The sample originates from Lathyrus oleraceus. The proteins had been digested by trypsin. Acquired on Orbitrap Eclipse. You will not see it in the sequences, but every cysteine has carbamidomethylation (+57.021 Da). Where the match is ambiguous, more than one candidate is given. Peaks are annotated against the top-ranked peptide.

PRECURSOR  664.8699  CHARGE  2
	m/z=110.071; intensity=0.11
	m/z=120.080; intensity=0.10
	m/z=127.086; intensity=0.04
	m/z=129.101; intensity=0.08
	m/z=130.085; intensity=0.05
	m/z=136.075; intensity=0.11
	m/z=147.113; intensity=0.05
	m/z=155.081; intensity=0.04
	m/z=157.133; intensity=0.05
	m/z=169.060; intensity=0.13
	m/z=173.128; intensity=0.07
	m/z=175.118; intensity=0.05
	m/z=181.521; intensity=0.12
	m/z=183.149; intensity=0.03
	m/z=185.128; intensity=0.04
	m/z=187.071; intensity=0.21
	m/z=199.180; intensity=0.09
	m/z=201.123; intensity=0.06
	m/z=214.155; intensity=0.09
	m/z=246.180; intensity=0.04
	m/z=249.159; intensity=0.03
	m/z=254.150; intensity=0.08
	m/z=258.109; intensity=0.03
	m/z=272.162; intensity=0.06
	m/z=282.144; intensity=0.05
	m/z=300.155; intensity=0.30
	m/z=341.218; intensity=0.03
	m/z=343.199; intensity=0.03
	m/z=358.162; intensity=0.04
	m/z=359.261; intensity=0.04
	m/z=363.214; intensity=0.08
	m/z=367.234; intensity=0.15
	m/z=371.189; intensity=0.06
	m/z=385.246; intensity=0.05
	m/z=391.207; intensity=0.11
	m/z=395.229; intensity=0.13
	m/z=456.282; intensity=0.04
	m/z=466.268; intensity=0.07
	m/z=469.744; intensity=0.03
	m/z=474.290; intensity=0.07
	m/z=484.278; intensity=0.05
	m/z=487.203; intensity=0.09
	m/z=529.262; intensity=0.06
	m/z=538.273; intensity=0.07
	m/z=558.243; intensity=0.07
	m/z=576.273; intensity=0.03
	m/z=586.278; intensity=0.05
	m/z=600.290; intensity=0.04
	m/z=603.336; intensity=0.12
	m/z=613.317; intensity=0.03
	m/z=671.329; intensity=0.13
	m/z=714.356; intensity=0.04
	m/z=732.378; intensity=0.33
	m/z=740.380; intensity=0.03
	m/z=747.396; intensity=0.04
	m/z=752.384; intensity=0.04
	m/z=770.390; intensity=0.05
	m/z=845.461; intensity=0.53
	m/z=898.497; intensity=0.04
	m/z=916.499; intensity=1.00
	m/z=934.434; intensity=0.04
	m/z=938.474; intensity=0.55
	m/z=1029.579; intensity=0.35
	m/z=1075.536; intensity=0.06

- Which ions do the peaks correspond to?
  147.113 y1+ +K
246.180 y2+ +V
359.261 y3+ +L
474.290 y4+ +D
603.336 y5+ +E
732.378 y6+ +E
845.461 y7+ +L
916.499 y8+ +A
1029.579 y9+ +I
187.071 b2+ +EG
300.155 b3+ +L
484.278 b5+ +IA
129.101 y1-H2O+
130.085 y1-NH3+
456.282 y4-H2O+
714.356 y6-H2O+
898.497 y8-H2O+
169.060 b2-H2O+
282.144 b3-H2O+
395.229 b4-H2O+
466.268 b5-H2O+
272.162 a3+
157.133 IA-CO internal
185.128 IA internal
358.162 EDL internal
487.203 LEED internal

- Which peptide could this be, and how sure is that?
  1. EGLIALEEDLVK: almost certain, 99%

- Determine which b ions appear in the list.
  b2, b3 and b5.